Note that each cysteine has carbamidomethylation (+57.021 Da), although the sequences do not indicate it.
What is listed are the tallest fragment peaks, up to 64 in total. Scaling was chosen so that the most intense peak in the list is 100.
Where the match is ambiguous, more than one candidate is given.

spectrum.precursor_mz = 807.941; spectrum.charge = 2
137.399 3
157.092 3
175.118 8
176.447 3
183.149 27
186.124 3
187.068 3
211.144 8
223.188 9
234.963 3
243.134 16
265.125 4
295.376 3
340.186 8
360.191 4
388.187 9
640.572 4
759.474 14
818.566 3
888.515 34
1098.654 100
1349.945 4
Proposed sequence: (-17.03)-QYLEPIESSILAIR - high
PTMs: cyclisation to pyroglutamate on the N-terminus; Molecular formula: C74H119N17O23; Intensity explained: 83%; Bonds covered: 5 of 13; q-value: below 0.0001; Protein: DUF3108 domain-containing protein (NVIE_027780, A0A060HPJ0); Observed mass: 1613.867 Da; Order not fixed by the main ion series: Q1-L3, P5-I6, S8-I13
Labelled peaks: y1 = 175.118; PI-CO internal = 183.149; PI internal = 211.144; LE internal = 243.134; LEP internal = 340.186; a3 = 360.191; b3 = 388.187; y7 = 759.474; y8 = 888.515; y10 = 1098.654

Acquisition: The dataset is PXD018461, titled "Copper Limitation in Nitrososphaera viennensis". The specimen is from Nitrososphaera viennensis EN76. Proteins were proteolysed with trypsin. What were the spectra measured on? Q Exactive Plus. Processing: isotope clusters collapsed and converted to charge 1; other peaks left as measured.